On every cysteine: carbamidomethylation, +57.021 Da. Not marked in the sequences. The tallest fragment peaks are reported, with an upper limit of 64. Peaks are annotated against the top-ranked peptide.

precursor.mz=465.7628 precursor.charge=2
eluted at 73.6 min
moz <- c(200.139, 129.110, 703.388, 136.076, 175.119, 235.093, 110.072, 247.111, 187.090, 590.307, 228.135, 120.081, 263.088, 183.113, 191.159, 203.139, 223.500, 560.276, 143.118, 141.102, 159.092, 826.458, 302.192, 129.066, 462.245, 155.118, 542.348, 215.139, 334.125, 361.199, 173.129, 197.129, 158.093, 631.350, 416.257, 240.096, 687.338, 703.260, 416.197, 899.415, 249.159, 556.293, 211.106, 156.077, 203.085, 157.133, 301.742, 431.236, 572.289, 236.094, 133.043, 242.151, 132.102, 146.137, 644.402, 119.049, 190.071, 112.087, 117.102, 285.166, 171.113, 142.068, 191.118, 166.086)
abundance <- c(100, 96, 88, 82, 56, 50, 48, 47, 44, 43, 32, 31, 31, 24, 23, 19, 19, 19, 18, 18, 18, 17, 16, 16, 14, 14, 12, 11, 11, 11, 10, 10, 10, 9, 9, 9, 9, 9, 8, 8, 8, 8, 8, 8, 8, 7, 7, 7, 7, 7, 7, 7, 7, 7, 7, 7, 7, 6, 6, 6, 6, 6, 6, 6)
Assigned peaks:
- 175.119: y1 +R
- 361.199: y2 +W
- 462.245: y3 +T
- 590.307: y4 +Q
- 703.388: y5 +I
- 228.135: b2 +NI
- 158.093: y1-17
- 572.289: y4-18
- 211.106: b2-17
- 200.139: a2
- 112.087: imm R-17
- 159.092: imm W
Proposed sequence: NIIQTWR (0.99)
Mods: none
Elemental formula: C42H67N13O11
Calculated mass: 929.5083 Da
Error: +2.9 ppm
Matched intensity: 30%
Bond coverage: 5 of 6
Protein: Glycine--tRNA ligase (GARS1, P41250)
Protein positions: 160-166
Neutral mass: 929.511 Da
Specificity: one end was not made by the enzyme
Residues whose order the peaks leave open: N1-I2

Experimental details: Sample species: Homo sapiens. Recorded for this sample: material: brain tissue, entorhinal cortex; clinical group: Alzheimer's disease (Braak stage III-IV); extract: NAS-d3 chemical acetylation, unenriched peptides (global proteome and acetylome). Digestion was done with trypsin. MS instrument: Q Exactive HF | fragmentation: HCD.